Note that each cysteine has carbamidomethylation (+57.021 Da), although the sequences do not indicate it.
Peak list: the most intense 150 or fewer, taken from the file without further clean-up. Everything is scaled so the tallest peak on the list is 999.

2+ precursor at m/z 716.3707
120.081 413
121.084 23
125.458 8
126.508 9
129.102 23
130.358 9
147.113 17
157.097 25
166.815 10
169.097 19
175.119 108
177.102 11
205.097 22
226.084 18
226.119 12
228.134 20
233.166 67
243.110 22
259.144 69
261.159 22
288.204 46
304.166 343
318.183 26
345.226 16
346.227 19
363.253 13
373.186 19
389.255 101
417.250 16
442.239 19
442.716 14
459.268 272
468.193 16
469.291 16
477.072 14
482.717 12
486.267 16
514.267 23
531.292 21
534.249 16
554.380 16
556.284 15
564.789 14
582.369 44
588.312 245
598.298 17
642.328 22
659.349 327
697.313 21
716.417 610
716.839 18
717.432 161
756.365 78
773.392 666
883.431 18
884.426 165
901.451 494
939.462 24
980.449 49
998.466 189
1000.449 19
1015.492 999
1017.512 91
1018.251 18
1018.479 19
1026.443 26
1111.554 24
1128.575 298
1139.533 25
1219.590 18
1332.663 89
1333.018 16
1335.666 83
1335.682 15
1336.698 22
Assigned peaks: imm(F) at 120.081; imm(F) isotope at 121.084; a2 at 129.102; b2 at 157.097; y1 at 175.119; int(GF-CO) at 177.102; int(GF) at 205.097; int(LN) at 228.134; int(FL-CO) at 233.166; int(NQ) at 243.110; int(FL) at 261.159; y2 at 288.204; b3 at 304.166; int(GFL) at 318.183; a4 at 389.255; b4 at 417.250; y4-NH3 at 442.239; y8-NH3++ at 442.716; y4 at 459.268; b5-NH3 at 514.267; b5 at 531.292; y10-NH3++ at 556.284; y10++ at 564.789; y5 at 588.312; b6-NH3 at 642.328; b6 at 659.349; b7-NH3 at 756.365; b7 at 773.392; y8-H2O at 883.431; y8-NH3 at 884.426; y8 at 901.451; y9-NH3 at 998.466; y9 at 1015.492; y10-NH3 at 1111.554; y10 at 1128.575; y12 at 1332.663
Match: VGFLNQNAEGNLR
Confidence: high, 99%
Other candidates: none
Modified residues: none
Chemical formula: C61H98N20O20
Error: +0.2 ppm
Matched intensity: 76%
Cleavages seen: 11 of 12
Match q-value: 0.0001
Species: Trichoplusia ni
Order not fixed by the main ion series: G10-N11

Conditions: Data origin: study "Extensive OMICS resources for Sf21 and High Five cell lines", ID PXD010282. Organisms in this study: Spodoptera frugiperda and Trichoplusia ni. The sample: strain: High Five; material: cells; extract: tryptic peptides, high pH reversed-phase prefractionated; method: MaxQuant Andromeda peak list, HCD FTMS. Digestion of the proteins employed trypsin. Fragment peaks have been charge-reduced to 1+ wherever their charge could be determined.